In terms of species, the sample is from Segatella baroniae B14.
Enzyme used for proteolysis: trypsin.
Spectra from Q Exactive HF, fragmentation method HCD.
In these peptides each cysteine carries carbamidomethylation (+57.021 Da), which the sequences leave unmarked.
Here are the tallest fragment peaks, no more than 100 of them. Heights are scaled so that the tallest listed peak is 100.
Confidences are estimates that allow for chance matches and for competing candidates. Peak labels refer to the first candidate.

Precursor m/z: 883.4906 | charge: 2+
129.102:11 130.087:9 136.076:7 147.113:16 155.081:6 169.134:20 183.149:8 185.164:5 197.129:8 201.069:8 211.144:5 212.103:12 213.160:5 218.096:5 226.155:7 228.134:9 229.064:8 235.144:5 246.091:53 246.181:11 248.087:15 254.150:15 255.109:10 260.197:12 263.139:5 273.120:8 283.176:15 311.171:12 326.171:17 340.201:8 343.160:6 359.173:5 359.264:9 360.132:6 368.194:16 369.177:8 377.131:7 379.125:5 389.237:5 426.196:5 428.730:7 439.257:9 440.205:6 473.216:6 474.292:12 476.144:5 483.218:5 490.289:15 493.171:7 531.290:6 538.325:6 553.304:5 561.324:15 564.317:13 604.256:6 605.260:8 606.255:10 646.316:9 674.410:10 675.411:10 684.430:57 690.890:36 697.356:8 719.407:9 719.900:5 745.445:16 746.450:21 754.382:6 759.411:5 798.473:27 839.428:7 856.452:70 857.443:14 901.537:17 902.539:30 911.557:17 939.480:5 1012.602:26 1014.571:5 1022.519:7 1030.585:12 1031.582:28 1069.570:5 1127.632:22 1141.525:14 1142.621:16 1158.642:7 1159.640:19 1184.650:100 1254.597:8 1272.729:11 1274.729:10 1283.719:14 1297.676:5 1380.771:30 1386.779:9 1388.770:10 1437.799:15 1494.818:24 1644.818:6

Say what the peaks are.
147.113 y1, 246.181 y2, 359.264 y3, 474.292 y4, 684.430 y6, 798.473 y7, 911.557 y8, 1012.602 y9, 1127.632 y10, 564.317 y10^2, 1184.650 y11, 1283.719 y12, 1380.771 y13, 690.890 y13^2, 1437.799 y14, 719.407 y14^2, 1494.818 y15, 129.102 y1-H2O, 130.087 y1-NH3, 254.150 b3-H2O, 311.171 b4-H2O, 368.194 b5-H2O, 212.103 GGP internal, 228.134 IGG internal, 326.171 PLD internal, 369.177 PVGD internal, 439.257 PLDI internal, 538.325 PLDIV internal

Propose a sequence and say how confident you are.
#1 GTIGGPVGDTLNPLDIVK [very strong]